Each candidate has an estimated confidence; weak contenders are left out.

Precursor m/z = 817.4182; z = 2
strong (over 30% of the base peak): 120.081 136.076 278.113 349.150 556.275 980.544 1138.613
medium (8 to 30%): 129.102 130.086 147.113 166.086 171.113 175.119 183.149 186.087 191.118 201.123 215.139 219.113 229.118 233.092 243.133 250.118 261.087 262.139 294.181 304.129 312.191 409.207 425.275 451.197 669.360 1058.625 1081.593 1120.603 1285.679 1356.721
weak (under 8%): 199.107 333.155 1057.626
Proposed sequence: unassigned
Observed mass: 1632.822 Da

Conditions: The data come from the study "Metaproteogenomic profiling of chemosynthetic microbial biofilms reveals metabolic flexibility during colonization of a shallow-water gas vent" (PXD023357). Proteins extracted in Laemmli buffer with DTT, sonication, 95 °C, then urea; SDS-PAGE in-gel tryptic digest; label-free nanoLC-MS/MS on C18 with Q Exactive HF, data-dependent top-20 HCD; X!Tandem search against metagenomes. Sample conditions: organism: microbial mat metagenome (Epsilon- and Gammaproteobacteria); material: filamentous microbial biofilm; setting: shallow-water marine gas vent, about 3 m depth; extract: total protein, Laemmli buffer and urea, in-gel trypsin digest; method: label-free nanoLC-MS/MS, C18, Q Exactive HF, data-dependent acquisition. Proteins were proteolysed with trypsin.